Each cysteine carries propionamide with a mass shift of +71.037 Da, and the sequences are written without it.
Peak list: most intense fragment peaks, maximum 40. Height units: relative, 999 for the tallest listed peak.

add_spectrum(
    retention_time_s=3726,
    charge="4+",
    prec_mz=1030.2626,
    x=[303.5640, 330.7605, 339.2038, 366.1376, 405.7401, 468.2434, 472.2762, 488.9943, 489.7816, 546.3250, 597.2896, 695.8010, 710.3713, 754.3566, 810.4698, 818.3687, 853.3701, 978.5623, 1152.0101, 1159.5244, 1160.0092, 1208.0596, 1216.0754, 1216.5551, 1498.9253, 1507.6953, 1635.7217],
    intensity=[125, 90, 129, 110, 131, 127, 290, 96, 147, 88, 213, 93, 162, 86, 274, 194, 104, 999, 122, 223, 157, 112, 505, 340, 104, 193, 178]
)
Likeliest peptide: TSQHSLHSEGQSEVQPSPSQDAIPLQEELPAPQLPVEK (tentative, 60%)
Peak annotations: 472.2762 -> y4, 810.4698 -> y7, 405.7401 -> y7++, 978.5623 -> y9, 489.7816 -> y9++, 546.3250 -> y10++, 1507.6953 -> b14, 754.3566 -> b14++, 1635.7217 -> b15, 818.3687 -> b15++, 1159.5244 -> b22++, 1216.0754 -> b23++, 695.8010 -> b13-H2O++, 339.2038 -> int. PLQ, 468.2434 -> int. PLQE, 597.2896 -> int. PLQEE, 710.3713 -> int. PLQEEL

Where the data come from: The biological material was derived from Bos taurus. Proteins were cut into peptides with trypsin. Tandem mass spectra were obtained on Q Exactive HF.